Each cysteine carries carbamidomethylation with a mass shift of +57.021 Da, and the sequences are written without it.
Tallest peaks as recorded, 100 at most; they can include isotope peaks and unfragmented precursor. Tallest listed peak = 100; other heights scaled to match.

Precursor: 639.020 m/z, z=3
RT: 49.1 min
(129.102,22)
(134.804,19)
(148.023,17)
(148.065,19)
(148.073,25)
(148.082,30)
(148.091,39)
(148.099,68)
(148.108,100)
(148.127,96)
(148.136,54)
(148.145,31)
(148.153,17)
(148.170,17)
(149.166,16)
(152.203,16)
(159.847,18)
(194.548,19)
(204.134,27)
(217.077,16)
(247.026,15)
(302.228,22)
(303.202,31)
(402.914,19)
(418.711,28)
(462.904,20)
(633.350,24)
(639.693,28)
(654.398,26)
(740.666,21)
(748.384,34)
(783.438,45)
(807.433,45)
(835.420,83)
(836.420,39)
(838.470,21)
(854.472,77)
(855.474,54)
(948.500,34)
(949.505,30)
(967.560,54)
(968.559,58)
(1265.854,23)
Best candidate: ALRAELEALLSSKDDVGK (0.90)
Formula: C82H143N23O29
Calculated monoisotopic mass: 1914.0422 Da
Matched intensity: 43%
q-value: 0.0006
Source protein: Myosin-14 (MYH14, Q7Z406)
Residues: 1525-1542
Stretches of unproven order: A1-L6, S12-D15, G17-K18
Fragment ions: 204.134 y2+ | 303.202 y3+ | 748.384 y7+ | 835.420 y8+ | 948.500 y9+ | 654.398 b6+ | 783.438 b7+ | 854.472 b8+ | 967.560 b9+ | 129.102 y1-H2O+ | 633.350 prec-NH3+++ | 836.420 y8+ M+1 | 855.474 b8+ M+1 | 949.505 y9+ M+1 | 968.559 b9+ M+1

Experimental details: Sample origin: Homo sapiens. Structural study of the dynactin complex combining cryo-EM with crosslinking mass spectrometry to build models of the shoulder and pointed end. Purified dynactin was crosslinked with BS3, digested, and crosslinked peptides were enriched by strong cation exchange and size exclusion chromatography fractionation before LC-MS/MS; crosslinks support subunit assignment. The sample: run type: fraction series; material: purified dynactin complex from brain; treatment: BS3 crosslinking; dose: 1.5 mM BS3; time: 2 hours crosslinking at 4 °C; extract: strong cation exchange crosslink enrichment; fraction: SCX fractions 20-21. Digestion was done with trypsin. For these measurements the instrument was Orbitrap Fusion Lumos.